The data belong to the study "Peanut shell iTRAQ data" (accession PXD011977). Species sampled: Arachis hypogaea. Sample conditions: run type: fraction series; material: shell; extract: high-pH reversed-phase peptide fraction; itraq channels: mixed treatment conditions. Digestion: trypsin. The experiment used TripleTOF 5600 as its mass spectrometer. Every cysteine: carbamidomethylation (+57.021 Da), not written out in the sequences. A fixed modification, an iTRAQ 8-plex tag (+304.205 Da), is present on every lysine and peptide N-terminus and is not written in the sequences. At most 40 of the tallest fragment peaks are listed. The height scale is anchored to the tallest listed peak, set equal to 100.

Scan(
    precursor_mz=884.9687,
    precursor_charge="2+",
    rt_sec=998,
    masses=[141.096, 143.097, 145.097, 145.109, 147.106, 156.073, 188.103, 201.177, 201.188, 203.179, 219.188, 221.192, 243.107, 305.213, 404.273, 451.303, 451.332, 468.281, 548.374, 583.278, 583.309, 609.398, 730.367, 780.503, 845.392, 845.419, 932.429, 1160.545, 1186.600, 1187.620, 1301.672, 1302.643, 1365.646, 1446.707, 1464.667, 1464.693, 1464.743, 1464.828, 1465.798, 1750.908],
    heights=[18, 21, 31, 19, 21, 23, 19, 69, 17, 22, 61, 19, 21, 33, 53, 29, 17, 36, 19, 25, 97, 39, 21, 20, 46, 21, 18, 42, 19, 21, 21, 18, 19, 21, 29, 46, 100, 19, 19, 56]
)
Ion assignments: [(609.40, "y3"), (1301.67, "y9"), (468.28, "b1"), (583.31, "b2"), (730.37, "b3"), (845.39, "b4"), (932.43, "b5"), (1160.55, "b7"), (305.21, "cleaved tag")]
Best match: YDFDSEVGTK [almost certain]
Elemental formula: C65[13C]14H121N17[15N]2O26; Calculated monoisotopic mass: 1767.9141 Da; Bond coverage: 6 of 9; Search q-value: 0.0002